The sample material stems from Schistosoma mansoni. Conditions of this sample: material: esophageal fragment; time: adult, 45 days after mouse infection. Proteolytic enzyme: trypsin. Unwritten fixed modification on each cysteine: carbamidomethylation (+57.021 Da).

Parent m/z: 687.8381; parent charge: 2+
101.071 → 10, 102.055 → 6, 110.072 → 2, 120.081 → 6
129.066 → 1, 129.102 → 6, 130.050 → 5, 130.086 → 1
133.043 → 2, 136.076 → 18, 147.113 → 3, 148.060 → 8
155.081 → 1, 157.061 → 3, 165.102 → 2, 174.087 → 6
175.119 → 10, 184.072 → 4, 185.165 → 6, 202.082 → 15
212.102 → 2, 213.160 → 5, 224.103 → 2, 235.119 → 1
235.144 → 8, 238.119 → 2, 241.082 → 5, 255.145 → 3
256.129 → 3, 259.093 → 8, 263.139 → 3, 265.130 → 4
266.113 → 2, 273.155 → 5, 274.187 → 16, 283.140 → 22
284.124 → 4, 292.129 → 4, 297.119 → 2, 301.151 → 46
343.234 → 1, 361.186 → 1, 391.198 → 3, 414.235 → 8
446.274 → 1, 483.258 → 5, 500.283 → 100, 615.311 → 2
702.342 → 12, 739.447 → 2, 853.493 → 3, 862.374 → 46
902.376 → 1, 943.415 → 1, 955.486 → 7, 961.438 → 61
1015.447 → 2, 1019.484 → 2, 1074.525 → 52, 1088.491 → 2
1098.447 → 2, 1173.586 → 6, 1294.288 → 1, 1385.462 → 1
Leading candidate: NSVIVCSDPEVR (99%)
Mods: only the fixed ones
Molecular formula: C56H95N17O21S
Calculated mass: 1373.6609 Da
Explained intensity: 75%
Neutral mass: 1373.662 Da
Order taken from the database: N1-S2, P9-E10
Labelled peaks: imm. E (102.055); imm. C(cam) (133.043); a(2) (174.087); y(1) (175.119); b(2)-H2O (184.072); int(VI-CO) (185.165); b(2) (202.082); int(VI) (213.160); a(3) (273.155); y(2) (274.187); b(3)-H2O (283.140); b(3)-NH3 (284.124); b(3) (301.151); b(4) (414.235); y(4)-NH3 (483.258); y(4) (500.283); y(5) (615.311); y(6) (702.342); y(7) (862.374); y(8) (961.438); y(9) (1074.525); y(10) (1173.586)